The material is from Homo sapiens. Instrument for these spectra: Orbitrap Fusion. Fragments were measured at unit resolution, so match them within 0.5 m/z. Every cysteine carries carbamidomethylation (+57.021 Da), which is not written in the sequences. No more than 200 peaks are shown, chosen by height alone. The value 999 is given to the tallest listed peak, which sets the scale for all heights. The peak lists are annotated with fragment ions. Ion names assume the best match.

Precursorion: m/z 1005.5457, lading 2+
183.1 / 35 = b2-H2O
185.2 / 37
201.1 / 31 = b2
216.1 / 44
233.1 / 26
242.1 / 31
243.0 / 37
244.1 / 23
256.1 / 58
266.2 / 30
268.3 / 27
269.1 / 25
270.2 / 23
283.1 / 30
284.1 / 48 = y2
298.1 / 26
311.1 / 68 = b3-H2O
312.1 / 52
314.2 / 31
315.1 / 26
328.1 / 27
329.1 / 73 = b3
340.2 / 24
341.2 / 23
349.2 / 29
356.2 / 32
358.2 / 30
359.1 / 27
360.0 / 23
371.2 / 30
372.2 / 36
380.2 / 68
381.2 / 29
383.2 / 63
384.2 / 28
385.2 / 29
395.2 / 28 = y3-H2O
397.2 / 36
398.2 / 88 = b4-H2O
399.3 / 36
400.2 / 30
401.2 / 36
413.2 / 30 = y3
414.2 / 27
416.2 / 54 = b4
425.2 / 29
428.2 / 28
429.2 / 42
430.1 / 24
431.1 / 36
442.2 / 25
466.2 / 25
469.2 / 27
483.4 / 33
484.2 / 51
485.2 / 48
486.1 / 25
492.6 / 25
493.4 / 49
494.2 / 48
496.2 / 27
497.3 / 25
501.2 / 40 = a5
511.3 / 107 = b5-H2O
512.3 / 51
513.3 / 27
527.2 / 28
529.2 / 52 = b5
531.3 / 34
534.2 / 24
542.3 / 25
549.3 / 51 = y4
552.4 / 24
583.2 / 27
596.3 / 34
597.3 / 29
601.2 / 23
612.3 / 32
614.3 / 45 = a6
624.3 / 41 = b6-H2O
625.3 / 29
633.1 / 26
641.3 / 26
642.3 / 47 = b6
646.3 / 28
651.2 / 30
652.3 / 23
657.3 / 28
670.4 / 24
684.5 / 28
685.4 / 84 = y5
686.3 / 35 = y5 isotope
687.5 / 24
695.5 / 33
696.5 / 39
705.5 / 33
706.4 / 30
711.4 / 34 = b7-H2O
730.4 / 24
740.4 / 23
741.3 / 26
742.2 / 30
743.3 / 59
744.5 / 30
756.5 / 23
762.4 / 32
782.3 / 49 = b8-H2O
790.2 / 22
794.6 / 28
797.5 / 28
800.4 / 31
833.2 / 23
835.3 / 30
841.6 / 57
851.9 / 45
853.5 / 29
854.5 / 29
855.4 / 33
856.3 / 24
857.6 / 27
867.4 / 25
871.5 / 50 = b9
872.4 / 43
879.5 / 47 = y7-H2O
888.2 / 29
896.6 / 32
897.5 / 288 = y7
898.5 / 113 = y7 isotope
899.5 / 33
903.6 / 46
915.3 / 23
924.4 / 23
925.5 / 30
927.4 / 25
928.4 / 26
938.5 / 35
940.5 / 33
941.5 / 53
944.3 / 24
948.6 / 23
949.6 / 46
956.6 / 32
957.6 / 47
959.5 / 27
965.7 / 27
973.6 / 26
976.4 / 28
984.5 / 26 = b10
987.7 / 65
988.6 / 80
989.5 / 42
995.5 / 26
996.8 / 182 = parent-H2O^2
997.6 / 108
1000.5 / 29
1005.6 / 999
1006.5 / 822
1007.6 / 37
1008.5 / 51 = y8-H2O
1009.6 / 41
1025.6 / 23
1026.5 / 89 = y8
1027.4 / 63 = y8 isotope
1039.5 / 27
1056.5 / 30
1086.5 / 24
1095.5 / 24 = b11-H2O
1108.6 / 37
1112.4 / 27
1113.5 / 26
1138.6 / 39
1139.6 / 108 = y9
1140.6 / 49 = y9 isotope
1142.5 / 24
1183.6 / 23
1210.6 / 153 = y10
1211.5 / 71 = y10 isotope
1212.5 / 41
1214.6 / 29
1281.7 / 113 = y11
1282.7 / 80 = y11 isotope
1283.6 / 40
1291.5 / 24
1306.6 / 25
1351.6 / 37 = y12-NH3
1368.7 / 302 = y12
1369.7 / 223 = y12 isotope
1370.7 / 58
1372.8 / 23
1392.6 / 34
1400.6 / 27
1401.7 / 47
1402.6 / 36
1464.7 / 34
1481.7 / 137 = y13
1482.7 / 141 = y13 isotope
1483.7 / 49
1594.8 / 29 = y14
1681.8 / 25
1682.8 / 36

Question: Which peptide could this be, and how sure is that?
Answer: EAQSLISAAIEPDK(+8)K(+8)EEK(+8)
Match probability: 0.99

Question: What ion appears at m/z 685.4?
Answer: m/z 685.4: y5, the last 5 residues (KKEEK), charge 1+.

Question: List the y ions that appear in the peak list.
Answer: y2, y3, y4, y5, y7, y8, y9, y10, y11, y12, y13 and y14.

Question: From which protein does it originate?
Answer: Serine/arginine-rich splicing factor 11 (SRSF11, Q05519), residues 228 to 245.